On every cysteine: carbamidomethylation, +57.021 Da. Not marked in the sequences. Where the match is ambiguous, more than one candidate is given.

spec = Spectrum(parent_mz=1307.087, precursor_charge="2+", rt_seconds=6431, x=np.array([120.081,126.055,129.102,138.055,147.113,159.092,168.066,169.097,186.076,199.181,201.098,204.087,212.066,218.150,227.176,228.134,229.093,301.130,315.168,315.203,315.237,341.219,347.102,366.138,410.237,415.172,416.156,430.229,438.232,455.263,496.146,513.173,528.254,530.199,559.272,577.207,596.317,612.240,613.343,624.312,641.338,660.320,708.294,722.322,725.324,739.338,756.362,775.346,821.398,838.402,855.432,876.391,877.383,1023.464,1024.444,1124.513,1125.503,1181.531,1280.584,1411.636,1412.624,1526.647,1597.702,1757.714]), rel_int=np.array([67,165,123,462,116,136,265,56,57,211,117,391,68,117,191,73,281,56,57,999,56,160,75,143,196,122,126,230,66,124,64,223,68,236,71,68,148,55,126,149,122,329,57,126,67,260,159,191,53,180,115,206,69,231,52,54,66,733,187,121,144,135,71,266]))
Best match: LLNNWDVCADMVGTFTDTEDPAK picked at isotope +1
Confidence: 0.90
Other candidates: n/a
Chemical formula: C112H170N28O40S2 | Monoisotopic mass: 2611.1571 Da | Explained intensity: 71% | Bonds covered: 21 of 22 | Protein: Retinol-binding protein 4 (RBP4, P02753) | Protein positions: 81-103 | Residues whose order the peaks leave open: none
Identified fragments: 120.081 is imm F, 129.102 is y1-H2O+, 147.113 is y1+, 159.092 is imm W, 169.097 is int. PA, 199.181 is a2+, 201.098 is int. NN-CO, 218.150 is y2+, 227.176 is b2+, 228.134 is int. LN, 229.093 is int. NN, 301.130 is int. NW, 315.203 is y3+, 341.219 is b3+, 347.102 is int. CAD, 415.172 is int. NNW, 416.156 is int. NWD, 430.229 is y4+, 438.232 is b4-NH3+, 455.263 is b4+, 528.254 is int. LNNW, 530.199 is int. NNWD, 559.272 is y5+, 613.343 is a5+, 624.312 is b5-NH3+, 641.338 is b5+, 660.320 is y6+, 739.338 is b6-NH3+, 756.362 is b6+, 775.346 is y7+, 838.402 is b7-NH3+, 855.432 is b7+, 876.391 is y8+, 1023.464 is y9+, 1124.513 is y10+, 1181.531 is y11+, 1280.584 is y12+, 1411.636 is y13+, 1526.647 is y14+, 1597.702 is y15+, 1757.714 is y16+

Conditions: The sample originates from Homo sapiens. Label-free quantitative proteomics of cerebrospinal fluid from patients with neuronopathic (type 3) Gaucher disease compared with age-matched controls, to find markers of brain pathology. Each subject's CSF was injected in technical triplicate. The sample: material: cerebrospinal fluid; method: label-free nanoLC-MS/MS, Q Exactive DDA Top12. Precursors were fragmented using HCD.